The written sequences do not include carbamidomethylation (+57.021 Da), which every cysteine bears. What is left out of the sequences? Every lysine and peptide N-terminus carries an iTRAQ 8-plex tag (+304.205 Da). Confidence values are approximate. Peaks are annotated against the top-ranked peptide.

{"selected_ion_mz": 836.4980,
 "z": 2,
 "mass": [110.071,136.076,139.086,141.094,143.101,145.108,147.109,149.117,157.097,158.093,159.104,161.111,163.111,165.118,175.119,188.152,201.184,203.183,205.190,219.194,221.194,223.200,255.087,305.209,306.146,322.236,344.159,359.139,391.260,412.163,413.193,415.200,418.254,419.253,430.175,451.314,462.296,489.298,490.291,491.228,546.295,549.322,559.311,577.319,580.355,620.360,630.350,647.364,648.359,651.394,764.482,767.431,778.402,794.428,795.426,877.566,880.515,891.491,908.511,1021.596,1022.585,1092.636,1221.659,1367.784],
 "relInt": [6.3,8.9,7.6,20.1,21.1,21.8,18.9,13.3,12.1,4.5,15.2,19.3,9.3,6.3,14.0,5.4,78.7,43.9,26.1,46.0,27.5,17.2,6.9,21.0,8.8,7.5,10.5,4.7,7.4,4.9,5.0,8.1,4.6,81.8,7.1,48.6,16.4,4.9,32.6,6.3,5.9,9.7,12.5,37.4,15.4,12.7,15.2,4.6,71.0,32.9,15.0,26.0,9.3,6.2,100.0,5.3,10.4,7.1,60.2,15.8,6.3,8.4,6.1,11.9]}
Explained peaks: 451.314 = y1+ +K; 580.355 = y2+ +E; 651.394 = y3+ +A; 764.482 = y4+ +I; 877.566 = y5+ +I; 419.253 = b1+ +N; 490.291 = b2+ +A; 577.319 = b3+ +S; 648.359 = b4+ +A; 795.426 = b5+ +F; 908.511 = b6+ +I; 1021.596 = b7+ +I; 1092.636 = b8+ +A; 1221.659 = b9+ +E; 559.311 = b3-H2O+; 630.350 = b4-H2O+; 778.402 = b5-NH3+; 891.491 = b6-NH3+; 391.260 = a1+; 462.296 = a2+; 549.322 = a3+; 620.360 = a4+; 767.431 = a5+; 880.515 = a6+; 306.146 = SAF internal; 305.209 = intact tag
Candidate: NASAFIIAEK - 0.99
Chemical formula: C62[13C]14H126N18[15N]2O21 | Theoretical neutral mass: 1670.9817 Da | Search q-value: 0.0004 | From protein: MI domain-containing protein (PHATRDRAFT_47943, B7G5G1) | Position in protein: 455-464 | Taxon: Phaeodactylum tricornutum | Observed mass: 1670.981 Da | Stretches of unproven order: none

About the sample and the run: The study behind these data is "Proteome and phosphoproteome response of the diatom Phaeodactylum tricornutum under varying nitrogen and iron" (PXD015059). Source organism: Phaeodactylum tricornutum. Recorded for this sample: material: cells. The proteins were cleaved with trypsin. Which instrument? LTQ Orbitrap Velos.